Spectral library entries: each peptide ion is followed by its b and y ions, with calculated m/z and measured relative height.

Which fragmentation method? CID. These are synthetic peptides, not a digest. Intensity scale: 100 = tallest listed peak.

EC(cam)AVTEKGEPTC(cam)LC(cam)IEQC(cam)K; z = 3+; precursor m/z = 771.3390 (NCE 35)
290.08, 3 "b2"
307.14, 7 "y2"
361.12, 3 "b3"
419.18, 4 "y6^2+"
435.20, 9 "y3"
460.19, 4 "b4"
475.73, 1 "y7^2+"
502.72, 2 "b9^2+"
555.74, 4 "y8^2+"
564.24, 25 "y4"
601.77, 2 "b11^2+"
654.79, 52 "y10^2+"
677.33, 21 "y5"
681.79, 4 "b12^2+"
690.28, 2 "b6"
719.31, 3 "y11^2+"
738.33, 6 "b13^2+"
747.82, 3 "y12^2+"
811.87, 9 "y13^2+"
818.37, 3 "b7"
837.36, 33 "y6"
874.89, 6 "b15^2+"
875.39, 5 "b8"
876.39, 18 "y14^2+"
926.92, 100 "y15^2+"
939.41, 3 "b16^2+"
950.44, 16 "y7"
976.45, 37 "y16^2+"
1003.44, 8 "b17^2+"
1004.44, 16 "b9"
1011.97, 44 "y17^2+"
1083.45, 2 "b18^2+"
1110.47, 10 "y8"
1211.52, 1 "y9"
1308.57, 5 "y10"

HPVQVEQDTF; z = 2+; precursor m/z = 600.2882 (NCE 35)
235.12, 2 "b2"
267.13, 4 "y2"
334.19, 1 "b3"
382.16, 3 "y3"
462.25, 3 "b4"
467.22, 2 "b8^2+"
510.22, 5 "y4"
517.75, 100 "b9^2+"
561.31, 8 "b5"
639.26, 4 "y5"
690.36, 7 "b6"
738.33, 2 "y6"
818.42, 9 "b7"
866.39, 1 "y7"
933.44, 6 "b8"
1034.49, 10 "b9"

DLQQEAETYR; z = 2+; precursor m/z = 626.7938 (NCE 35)
229.12, 12 "b2"
320.16, 2 "y5^2+"
338.18, 30 "y2"
357.18, 24 "b3"
439.23, 63 "y3"
485.24, 19 "b4"
512.74, 91 "y8^2+"
568.27, 61 "y4"
569.28, 26 "y9^2+"
614.28, 61 "b5"
639.31, 85 "y5"
685.32, 36 "b6"
768.35, 57 "y6"
814.36, 31 "b7"
896.41, 100 "y7"
915.41, 24 "b8"
1024.47, 22 "y8"
1078.47, 13 "b9"

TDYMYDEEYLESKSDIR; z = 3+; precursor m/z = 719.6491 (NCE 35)
217.08, 3 "b2"
288.20, 8 "y2"
380.15, 10 "b3"
417.72, 2 "y7^2+"
490.26, 1 "y4"
511.19, 3 "b4"
555.79, 1 "y9^2+"
620.31, 2 "y10^2+"
674.25, 5 "b5"
684.84, 4 "y11^2+"
742.35, 24 "y12^2+"
823.88, 77 "y13^2+"
889.40, 46 "y14^2+"
935.37, 12 "b15^2+"
970.93, 100 "y15^2+"
1028.45, 5 "y16^2+"

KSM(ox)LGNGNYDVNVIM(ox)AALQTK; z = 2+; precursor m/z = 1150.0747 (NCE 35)
489.30, 10 "y4"
560.34, 5 "y5"
631.38, 10 "y6"
778.41, 10 "y7"
891.50, 15 "y8"
990.57, 5 "y9"
1077.02, 5 "b20^2+"
1086.03, 100 "y20^2+"
1096.47, 35 "b10"
1104.61, 20 "y10"
1195.54, 5 "b11"
1203.68, 25 "y11"
1318.70, 10 "y12"
1408.65, 10 "b13"
1481.77, 5 "y13"
1521.74, 10 "b14"
1652.83, 5 "y15"

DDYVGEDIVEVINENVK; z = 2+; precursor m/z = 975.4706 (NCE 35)
360.22, 6 "y3"
394.12, 11 "b3"
472.76, 2 "y8^2+"
489.27, 9 "y4"
493.19, 9 "b4"
522.29, 5 "y9^2+"
550.21, 2 "b5"
603.31, 69 "y5"
636.35, 1 "y11^2+"
679.26, 10 "b6"
700.87, 2 "y12^2+"
716.39, 73 "y6"
729.38, 1 "y13^2+"
778.91, 13 "y14^2+"
794.28, 12 "b7"
815.46, 42 "y7"
860.44, 15 "y15^2+"
907.37, 40 "b8"
917.96, 20 "y16^2+"
944.50, 100 "y8"
1006.44, 35 "b9"
1043.57, 70 "y9"
1135.48, 27 "b10"
1156.66, 13 "y10"
1234.55, 47 "b11"
1271.68, 28 "y11"
1347.63, 42 "b12"
1400.73, 7 "y12"
1457.75, 40 "y13"
1461.67, 6 "b13"
1556.82, 2 "y14"
1590.72, 12 "b14"
1704.76, 2 "b15"
1803.83, 8 "b16"

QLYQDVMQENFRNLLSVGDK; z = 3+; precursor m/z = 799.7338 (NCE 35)
242.15, 1 "b2"
319.16, 5 "y3"
405.21, 5 "b3"
418.23, 4 "y4"
501.29, 4 "y9^2+"
505.26, 11 "y5"
533.27, 2 "b4"
574.82, 3 "y10^2+"
618.35, 8 "y6"
631.85, 36 "y11^2+"
648.30, 2 "b5"
696.37, 18 "y12^2+"
731.43, 9 "y7"
747.37, 2 "b6"
760.40, 29 "y13^2+"
776.86, 2 "b12^2+"
825.92, 89 "y14^2+"
845.47, 3 "y8"
875.45, 54 "y15^2+"
932.96, 72 "y16^2+"
946.97, 2 "b15^2+"
990.49, 1 "b16^2+"
996.99, 34 "y17^2+"
1078.53, 100 "y18^2+"
1126.04, 8 "b19^2+"
1135.51, 3 "b9"

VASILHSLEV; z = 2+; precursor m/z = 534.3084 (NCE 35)
171.11, 4 "b2"
247.13, 5 "y2"
258.14, 2 "b3"
371.23, 1 "b4"
411.25, 4 "b8^2+"
447.24, 3 "y4"
449.26, 6 "y8^2+"
475.77, 100 "b9^2+"
484.31, 8 "b5"
584.30, 4 "y5"
621.37, 5 "b6"
697.39, 8 "y6"
708.40, 2 "b7"
810.47, 3 "y7"
821.49, 30 "b8"
897.50, 24 "y8"
950.53, 48 "b9"
968.54, 3 "y9"

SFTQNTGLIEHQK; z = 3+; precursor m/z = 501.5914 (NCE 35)
235.11, 8 "b2"
275.17, 1 "y2"
327.68, 4 "y5^2+"
384.22, 1 "y6^2+"
412.23, 5 "y3"
463.26, 1 "y8^2+"
520.28, 6 "y9^2+"
541.27, 5 "y4"
584.31, 10 "y10^2+"
634.83, 100 "y11^2+"
654.36, 5 "y5"
679.30, 1 "b6"

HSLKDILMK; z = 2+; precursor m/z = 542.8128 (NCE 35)
225.10, 33 "b2"
278.15, 33 "y2"
338.18, 22 "b3"
374.23, 22 "y6^2+"
391.24, 22 "y3"
404.24, 22 "b7^2+"
469.76, 33 "b8^2+"
474.28, 44 "y8^2+"
504.32, 100 "y4"
581.30, 33 "b5"
619.35, 22 "y5"
694.39, 22 "b6"
747.44, 33 "y6"
807.47, 56 "b7"
860.53, 89 "y7"
938.51, 67 "b8"
947.56, 67 "y8"

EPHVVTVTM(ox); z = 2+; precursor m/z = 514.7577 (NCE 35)
166.05, 32 "y1"
267.10, 100 "y2"
366.17, 14 "y3"
401.71, 3 "y7^2+"
450.24, 2 "y8^2+"
463.23, 3 "b4"
467.22, 27 "y4"
562.30, 19 "b5"
566.29, 3 "y5"
663.35, 7 "b6"
762.41, 29 "b7"
863.46, 27 "b8"

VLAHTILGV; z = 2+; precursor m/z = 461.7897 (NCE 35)
175.11, 43 "y2"
213.16, 6 "b2"
288.19, 25 "y3"
374.74, 2 "b7^2+"
403.25, 11 "b8^2+"
412.26, 2 "y8^2+"
421.26, 3 "b4"
502.32, 2 "y5"
522.30, 1 "b5"
635.39, 40 "b6"
710.42, 21 "y7"
748.47, 100 "b7"
805.49, 30 "b8"
823.50, 3 "y8"

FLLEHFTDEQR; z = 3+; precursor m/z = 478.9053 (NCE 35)
261.16, 12 "b2"
303.18, 2 "y2"
398.19, 1 "y6^2+"
432.22, 2 "y3"
466.71, 7 "y7^2+"
531.24, 3 "y8^2+"
547.25, 3 "y4"
587.78, 100 "y9^2+"
644.32, 9 "y10^2+"
648.29, 2 "y5"
795.36, 2 "y6"

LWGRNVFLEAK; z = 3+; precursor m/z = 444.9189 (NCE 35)
218.15, 10 "y2"
300.17, 18 "b2"
304.18, 2 "y5^2+"
347.19, 2 "y3"
363.71, 7 "b6^2+"
437.24, 3 "b7^2+"
460.28, 10 "y4"
493.78, 2 "b8^2+"
517.29, 100 "y9^2+"
558.30, 12 "b9^2+"
607.34, 13 "y5"
610.33, 71 "y10^2+"
726.40, 2 "b6"